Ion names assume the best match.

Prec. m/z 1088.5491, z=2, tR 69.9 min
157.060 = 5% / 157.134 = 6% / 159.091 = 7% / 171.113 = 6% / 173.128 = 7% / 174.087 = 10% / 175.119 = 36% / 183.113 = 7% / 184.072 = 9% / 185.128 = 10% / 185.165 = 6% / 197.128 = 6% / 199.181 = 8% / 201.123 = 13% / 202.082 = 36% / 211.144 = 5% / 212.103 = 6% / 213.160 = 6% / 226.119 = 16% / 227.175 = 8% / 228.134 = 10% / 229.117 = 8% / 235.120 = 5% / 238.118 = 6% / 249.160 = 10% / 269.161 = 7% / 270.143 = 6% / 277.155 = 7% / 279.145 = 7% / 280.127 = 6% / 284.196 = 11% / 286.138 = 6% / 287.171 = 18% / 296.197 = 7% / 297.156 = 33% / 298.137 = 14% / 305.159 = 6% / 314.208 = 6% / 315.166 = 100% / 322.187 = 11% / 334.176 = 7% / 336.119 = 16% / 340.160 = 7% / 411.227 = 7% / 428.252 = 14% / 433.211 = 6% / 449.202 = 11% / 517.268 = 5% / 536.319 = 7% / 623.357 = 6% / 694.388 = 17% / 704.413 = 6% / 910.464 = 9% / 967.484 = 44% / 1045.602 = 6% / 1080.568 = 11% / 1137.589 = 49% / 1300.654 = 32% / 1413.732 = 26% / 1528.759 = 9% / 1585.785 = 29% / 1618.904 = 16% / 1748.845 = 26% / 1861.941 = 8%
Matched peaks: 175.119 = y1 +R, 322.187 = y2 +F, 536.319 = y4 +TI, 623.357 = y5 +S, 694.388 = y6 +A, 910.464 = y8 +SE, 967.484 = y9 +G, 1080.568 = y10 +I, 1137.589 = y11 +G, 1300.654 = y12 +Y, 1413.732 = y13 +L, 1528.759 = y14 +D, 1585.785 = y15 +G, 1748.845 = y16 +Y, 1861.941 = y17 +L, 202.082 = b2 +NS, 315.166 = b3 +L, 428.252 = b4 +L, 305.159 = y2-NH3, 184.072 = b2-H2O, 297.156 = b3-H2O, 298.137 = b3-NH3, 411.227 = b4-NH3, 174.087 = a2, 287.171 = a3, 171.113 = int. GI, 173.128 = int. SL-CO, 183.113 = int. SL-H2O, 199.181 = int. LL-CO, 201.123 = int. SL, 227.175 = int. LL, 228.134 = int. GIG, 229.117 = int. DL, 249.160 = int. LY-CO, 277.155 = int. LY, 286.138 = int. GDL, 296.197 = int. SLL-H2O, 314.208 = int. SLL, 334.176 = int. LYG, 336.119 = int. YGD, 449.202 = int. LYGD
Likeliest peptide: NSLLYGDLYGIGSEASTIFR
Certainty: 99%
Modifications: none
Elemental formula: C98H150N24O32
Calculated mass: 2175.0848 Da
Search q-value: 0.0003
Measured neutral mass: 2175.084 Da

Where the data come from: Digestion: trypsin. Fragmentation = HCD.